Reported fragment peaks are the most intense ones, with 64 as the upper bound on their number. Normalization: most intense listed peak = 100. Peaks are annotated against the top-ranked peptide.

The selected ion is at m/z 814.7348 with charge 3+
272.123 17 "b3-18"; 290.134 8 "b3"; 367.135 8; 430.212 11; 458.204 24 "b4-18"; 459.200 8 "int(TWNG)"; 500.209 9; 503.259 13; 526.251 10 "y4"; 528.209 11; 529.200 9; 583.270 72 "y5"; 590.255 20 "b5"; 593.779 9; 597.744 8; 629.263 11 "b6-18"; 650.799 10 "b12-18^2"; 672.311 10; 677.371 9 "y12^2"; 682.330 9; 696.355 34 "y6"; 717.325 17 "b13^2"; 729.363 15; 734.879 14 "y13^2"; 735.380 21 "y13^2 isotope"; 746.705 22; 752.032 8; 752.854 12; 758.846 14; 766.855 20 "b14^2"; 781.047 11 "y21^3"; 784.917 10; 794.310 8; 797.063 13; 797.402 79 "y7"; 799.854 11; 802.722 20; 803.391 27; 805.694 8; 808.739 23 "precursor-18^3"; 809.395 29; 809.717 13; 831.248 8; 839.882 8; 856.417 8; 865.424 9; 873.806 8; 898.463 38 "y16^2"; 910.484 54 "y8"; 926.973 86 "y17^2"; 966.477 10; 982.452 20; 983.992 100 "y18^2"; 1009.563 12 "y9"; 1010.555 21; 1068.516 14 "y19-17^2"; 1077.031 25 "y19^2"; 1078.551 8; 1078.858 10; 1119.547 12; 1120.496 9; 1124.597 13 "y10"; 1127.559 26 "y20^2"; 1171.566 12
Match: TSTWNGPMVDKTDVLTLGESYK (almost certain)
PTMs: none
Molecular formula: C107H168N26O37S
Share of listed intensity explained: 63%
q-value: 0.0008
Source protein: Beta-xylanase (Cthe_1838, A3DGI0)
Location: 75-96
Neutral mass: 2441.183 Da
Residues the ladder does not order: P7-V9, K11-T12, E19-K22

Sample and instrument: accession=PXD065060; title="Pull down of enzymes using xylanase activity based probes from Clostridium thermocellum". The analysed material came from Acetivibrio thermocellus DSM 2360. Experimental condition: strain: DSM 2360; material: secretome; medium: MTC medium with cellobiose. Digestion of the proteins employed trypsin. Acquisition was done on timsTOF HT.